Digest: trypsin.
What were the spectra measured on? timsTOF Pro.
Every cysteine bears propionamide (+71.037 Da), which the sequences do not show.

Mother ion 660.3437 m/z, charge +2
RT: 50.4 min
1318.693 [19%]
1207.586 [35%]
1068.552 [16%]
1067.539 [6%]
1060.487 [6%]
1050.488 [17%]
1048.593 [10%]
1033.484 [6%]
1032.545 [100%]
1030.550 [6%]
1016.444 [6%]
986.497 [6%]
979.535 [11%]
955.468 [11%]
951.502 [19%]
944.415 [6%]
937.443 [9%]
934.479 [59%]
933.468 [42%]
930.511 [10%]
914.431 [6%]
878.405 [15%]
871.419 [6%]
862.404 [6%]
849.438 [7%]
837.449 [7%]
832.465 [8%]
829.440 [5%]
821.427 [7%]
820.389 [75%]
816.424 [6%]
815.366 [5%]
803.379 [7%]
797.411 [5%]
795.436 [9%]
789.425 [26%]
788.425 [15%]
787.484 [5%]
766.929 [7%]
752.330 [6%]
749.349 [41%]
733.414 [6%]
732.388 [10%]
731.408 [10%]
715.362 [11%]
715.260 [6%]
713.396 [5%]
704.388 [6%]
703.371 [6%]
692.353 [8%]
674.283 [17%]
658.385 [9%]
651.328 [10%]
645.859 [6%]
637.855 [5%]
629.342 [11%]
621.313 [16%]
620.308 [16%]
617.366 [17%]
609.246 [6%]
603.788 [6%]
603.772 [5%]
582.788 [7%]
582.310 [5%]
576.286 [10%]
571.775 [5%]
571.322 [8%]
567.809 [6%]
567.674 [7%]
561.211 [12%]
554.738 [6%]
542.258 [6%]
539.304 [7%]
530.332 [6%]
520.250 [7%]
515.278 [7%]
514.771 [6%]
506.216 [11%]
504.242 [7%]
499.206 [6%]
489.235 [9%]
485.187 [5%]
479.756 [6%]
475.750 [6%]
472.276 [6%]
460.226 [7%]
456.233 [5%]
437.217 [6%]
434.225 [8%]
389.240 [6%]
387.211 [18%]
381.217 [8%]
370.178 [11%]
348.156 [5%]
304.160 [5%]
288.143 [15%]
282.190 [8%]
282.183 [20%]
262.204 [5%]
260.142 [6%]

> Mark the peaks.
1032.545 is y9 | 820.389 is y7 | 933.468 is y8 | 749.349 is y6 | 387.211 is b3 | 620.308 is y5 | 288.143 is b2 | 651.328 is parent-H2O²⁺ | 571.322 is b5 | 260.142 is a2 | 1060.487 is b9 | 389.240 is y3 | 603.788 is y10²⁺

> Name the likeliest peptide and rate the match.
LCVIAECGELK, probability 0.99

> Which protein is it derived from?
Peptidyl-prolyl cis-trans isomerase D (PPID, Q08752), residues 175 to 185.

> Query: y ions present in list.
y3, y5, y6, y7, y8, y9 and y10.

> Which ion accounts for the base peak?
That peak, m/z 1032.545, is y9: the last 9 residues (VIAECGELK), charge 1+.

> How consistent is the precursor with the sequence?
Expected m/z 660.3385; deviation +7.8 ppm.